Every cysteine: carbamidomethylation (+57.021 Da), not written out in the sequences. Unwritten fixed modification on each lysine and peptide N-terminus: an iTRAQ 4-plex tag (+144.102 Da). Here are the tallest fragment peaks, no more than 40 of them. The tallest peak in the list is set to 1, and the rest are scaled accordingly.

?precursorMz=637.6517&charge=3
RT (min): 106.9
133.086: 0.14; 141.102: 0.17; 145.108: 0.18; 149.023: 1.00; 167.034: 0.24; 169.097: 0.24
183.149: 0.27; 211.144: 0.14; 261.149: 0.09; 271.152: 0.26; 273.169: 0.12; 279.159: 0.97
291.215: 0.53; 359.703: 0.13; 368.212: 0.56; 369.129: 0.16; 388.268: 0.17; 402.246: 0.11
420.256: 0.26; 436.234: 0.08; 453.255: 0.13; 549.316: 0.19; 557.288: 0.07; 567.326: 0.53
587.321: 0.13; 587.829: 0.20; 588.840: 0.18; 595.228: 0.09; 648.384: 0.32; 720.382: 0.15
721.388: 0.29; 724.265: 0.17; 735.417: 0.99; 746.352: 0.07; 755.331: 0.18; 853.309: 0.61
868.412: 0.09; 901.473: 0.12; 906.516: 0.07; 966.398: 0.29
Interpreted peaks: 735.417 [y5], 853.309 [b6], 368.212 [y5++], 567.326 [y3], 291.215 [y1], 966.398 [b7], 183.149 [internal LP-CO], 420.256 [y2], 271.152 [b2-H3PO4], 169.097 [internal PA], 549.316 [y3-H2O], 755.331 [b6-H3PO4], 145.108 [tag ion], 724.265 [b5], 141.102 [internal PA-CO], 369.129 [b2], 211.144 [internal LP], 359.703 [y5-NH3++], 402.246 [y2-H2O], 595.228 [b4], 868.412 [b7-H3PO4]
Likeliest peptide: GS[+79.9663]PEEELPLPAFEK
Chance of being right: 0.99
Other candidates: nothing close
Modified residues: phosphorylation on S2; Elemental formula: C78[13C]6H132N17[15N]2O29P; Calculated mass: 1909.9318 Da; Precursor mass error: +0.8 ppm; Matched intensity: 57%; Bonds covered: 9 of 13; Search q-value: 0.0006; Source protein: Tight junction-associated protein 1 (TJAP1, Q5JTD0); Protein's organism: Homo sapiens

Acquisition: The sample analysed here came from Homo sapiens. Sample details: strain: HCT116; material: cells; extract: IMAC phosphopeptide enrichment; itraq mix: metastatic clone (116, 117) and non-metastatic parent clone (114, 115). The enzyme used for digestion was trypsin. Acquired on LTQ Orbitrap Velos.